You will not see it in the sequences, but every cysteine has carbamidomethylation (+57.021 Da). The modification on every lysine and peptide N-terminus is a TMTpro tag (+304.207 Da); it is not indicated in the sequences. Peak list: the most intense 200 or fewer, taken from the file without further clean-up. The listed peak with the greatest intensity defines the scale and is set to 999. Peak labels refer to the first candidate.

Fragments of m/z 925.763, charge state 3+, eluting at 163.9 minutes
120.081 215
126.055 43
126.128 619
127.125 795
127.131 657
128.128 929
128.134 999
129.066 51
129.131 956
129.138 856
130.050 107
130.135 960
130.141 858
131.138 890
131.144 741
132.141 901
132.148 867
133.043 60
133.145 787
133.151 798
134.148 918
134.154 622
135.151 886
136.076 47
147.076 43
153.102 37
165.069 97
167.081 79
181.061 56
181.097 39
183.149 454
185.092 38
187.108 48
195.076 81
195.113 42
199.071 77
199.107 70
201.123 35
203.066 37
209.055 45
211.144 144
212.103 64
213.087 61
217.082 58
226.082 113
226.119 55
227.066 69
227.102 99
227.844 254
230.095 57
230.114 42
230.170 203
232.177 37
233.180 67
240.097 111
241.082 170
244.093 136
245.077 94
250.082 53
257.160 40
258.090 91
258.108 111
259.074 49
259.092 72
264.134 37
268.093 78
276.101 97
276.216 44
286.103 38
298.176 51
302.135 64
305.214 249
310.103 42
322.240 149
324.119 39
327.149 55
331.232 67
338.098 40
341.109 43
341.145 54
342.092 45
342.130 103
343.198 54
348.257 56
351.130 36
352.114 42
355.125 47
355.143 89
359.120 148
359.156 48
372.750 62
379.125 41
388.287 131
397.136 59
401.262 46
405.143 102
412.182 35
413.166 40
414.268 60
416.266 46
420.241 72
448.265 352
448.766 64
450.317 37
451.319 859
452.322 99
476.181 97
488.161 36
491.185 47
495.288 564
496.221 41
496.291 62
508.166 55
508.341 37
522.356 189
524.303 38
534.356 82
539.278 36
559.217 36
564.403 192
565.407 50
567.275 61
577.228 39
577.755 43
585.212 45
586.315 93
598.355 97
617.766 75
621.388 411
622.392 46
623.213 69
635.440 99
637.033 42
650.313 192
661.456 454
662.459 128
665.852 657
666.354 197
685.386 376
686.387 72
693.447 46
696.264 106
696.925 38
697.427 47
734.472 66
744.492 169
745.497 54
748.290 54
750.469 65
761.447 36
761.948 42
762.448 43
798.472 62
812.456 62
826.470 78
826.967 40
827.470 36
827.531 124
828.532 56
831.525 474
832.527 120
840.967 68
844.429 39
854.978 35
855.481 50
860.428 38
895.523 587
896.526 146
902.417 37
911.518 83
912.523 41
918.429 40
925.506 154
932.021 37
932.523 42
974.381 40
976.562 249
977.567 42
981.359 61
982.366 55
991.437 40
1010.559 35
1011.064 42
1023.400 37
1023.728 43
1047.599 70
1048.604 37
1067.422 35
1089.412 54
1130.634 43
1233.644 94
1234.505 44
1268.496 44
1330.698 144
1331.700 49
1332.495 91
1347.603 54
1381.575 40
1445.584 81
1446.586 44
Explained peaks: 451.32: y1 +K; 522.36: y2 +A; 635.44: y3 +I; 750.47: y4 +D; 976.56: y6 +PE; 1233.64: y8 +PC; 1330.70: y9 +P; 665.85: y9^2; 567.28: b2 +M[+15.9949]D; 748.29: b3 +T[+79.9663]; 974.38: b5 +PE; 1089.41: b6 +D; 1332.50: b8 +QD; 1445.58: b9 +L; 650.31: b3-98; 991.44: b6-98; 1268.50: b8-64; 1347.60: b9-98; 1381.58: b9-64; 539.28: a2; 324.12: internal PED-18; 342.13: internal PED; 355.14: internal PPC; 359.12: internal DQD; 488.16: internal EDQD; 585.21: internal PEDQD; 696.26: internal PPCPED; 133.04: immonium C(cam); 305.21: cleaved tag; 126.13: tag reporter; 127.13: tag reporter; 127.13: tag reporter; 128.13: tag reporter; 128.13: tag reporter; 129.13: tag reporter; 129.14: tag reporter; 130.14: tag reporter; 130.14: tag reporter; 131.14: tag reporter; 131.14: tag reporter; 132.14: tag reporter; 132.15: tag reporter; 133.15: tag reporter; 133.15: tag reporter; 134.15: tag reporter; 134.15: tag reporter; 135.15: tag reporter; 452.32: y1 iso1; 666.35: y9^2 iso1; 977.57: y6 iso1; 1331.70: y9 iso1; 1446.59: b9 iso1
Peptide candidates:
  M[+15.9949]DT[+79.9663]PEDQDLPPCPEDIAK	99%
Cleavages seen: 12 of 17; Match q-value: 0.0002; Neutral mass: 2774.267 Da; Order taken from the database: M1-D2, P4-E5, Q7-D8, P11-C12, P13-E14

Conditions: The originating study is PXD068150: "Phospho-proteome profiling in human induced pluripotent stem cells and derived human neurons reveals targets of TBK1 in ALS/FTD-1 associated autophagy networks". The origin of the sample is Homo sapiens. Recorded for this sample: method: TMTpro 18-plex, Orbitrap HCD MS2. The enzyme used for digestion was trypsin. Peptides were fragmented with HCD.